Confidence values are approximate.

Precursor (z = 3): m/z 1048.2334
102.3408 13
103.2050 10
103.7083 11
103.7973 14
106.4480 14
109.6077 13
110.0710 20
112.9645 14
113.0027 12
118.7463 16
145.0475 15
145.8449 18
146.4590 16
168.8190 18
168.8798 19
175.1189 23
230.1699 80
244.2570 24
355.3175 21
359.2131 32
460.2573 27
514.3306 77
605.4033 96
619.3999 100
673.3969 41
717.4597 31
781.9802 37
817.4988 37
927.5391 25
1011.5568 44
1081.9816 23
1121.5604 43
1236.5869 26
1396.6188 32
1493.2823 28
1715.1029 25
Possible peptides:
1) (tmt)-ETPLK(tmt)PIPVEALC(cam)DFEGDQGLISR	99%
Mass error: -0.1 ppm
Explained intensity: 53%
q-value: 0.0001
Source protein: Periplakin (PPL, A0ABI7WEE3)
Position in protein: 411-434
Order not shown by the fragments: P3-K5, P6-I7, P8-V9, F15-D18, Q19-S23
Labelled peaks:
102.3408 13 ?
103.2050 10 ?
103.7083 11 ?
103.7973 14 ?
106.4480 14 ?
109.6077 13 ?
110.0710 20 ?
112.9645 14 ?
113.0027 12 ?
118.7463 16 ?
145.0475 15 ?
145.8449 18 ?
146.4590 16 ?
168.8190 18 ?
168.8798 19 ?
175.1189 23 y1+
230.1699 80 intact tag
244.2570 24 ?
355.3175 21 ?
359.2131 32 b1+
460.2573 27 b2+
514.3306 77 b5++
605.4033 96 ?
619.3999 100 b7++
673.3969 41 y6+
717.4597 31 b9++
781.9802 37 b10++
817.4988 37 b11++
927.5391 25 ?
1011.5568 44 ?
1081.9816 23 ?
1121.5604 43 y10+
1236.5869 26 y11+
1396.6188 32 y12+
1493.2823 28 ?
1715.1029 25 ?

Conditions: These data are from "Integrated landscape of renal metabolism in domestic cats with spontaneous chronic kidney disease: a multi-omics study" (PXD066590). In terms of species, the sample is from Felis catus. Proteins were proteolysed with trypsin. Mass spectrometer used: Orbitrap Fusion Lumos.